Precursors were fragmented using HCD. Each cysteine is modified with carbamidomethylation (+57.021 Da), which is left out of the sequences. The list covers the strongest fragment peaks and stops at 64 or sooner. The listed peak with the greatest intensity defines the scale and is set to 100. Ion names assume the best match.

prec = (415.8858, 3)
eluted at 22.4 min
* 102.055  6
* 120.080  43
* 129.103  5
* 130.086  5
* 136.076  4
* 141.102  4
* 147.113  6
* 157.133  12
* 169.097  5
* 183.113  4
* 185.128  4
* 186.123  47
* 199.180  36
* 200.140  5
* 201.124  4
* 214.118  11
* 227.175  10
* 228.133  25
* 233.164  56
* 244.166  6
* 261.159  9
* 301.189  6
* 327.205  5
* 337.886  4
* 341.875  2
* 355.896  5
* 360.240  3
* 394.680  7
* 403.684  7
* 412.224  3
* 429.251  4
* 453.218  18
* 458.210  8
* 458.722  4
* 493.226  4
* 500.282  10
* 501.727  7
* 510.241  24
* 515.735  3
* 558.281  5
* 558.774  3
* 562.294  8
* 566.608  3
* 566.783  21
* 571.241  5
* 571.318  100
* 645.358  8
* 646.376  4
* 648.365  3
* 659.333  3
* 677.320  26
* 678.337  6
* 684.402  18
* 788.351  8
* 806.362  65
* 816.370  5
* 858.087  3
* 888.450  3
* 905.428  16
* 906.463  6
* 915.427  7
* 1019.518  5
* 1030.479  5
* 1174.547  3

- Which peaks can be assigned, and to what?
  - 806.362: y7
- 186.123: y2-H2O
- 199.180: a2
- 677.320: y6
- 510.241: y9^2
- 566.783: y10^2
- 453.218: y8^2
- 905.428: y8
- 227.175: b2
- 562.294: y5
- 788.351: y7-H2O
- 403.684: y7^2
- 501.727: y9-NH3^2
- 394.680: y7-H2O^2
- 102.055: imm(E)
- 147.113: y1
- 129.103: y1-H2O
- 130.086: y1-NH3
- 327.205: LNV internal

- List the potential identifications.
  #1 ILNVEDSDRGK (prob. 99%)

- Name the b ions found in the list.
  b2.

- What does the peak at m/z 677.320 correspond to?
  Ion y6 is the peak at m/z 677.320: the last 6 residues (DSDRGK), charge 1+.

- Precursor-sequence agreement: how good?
  The expected m/z is 415.8860, making the error -0.4 ppm.

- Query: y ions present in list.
  y1, y5, y6, y7, y8, y9 and y10.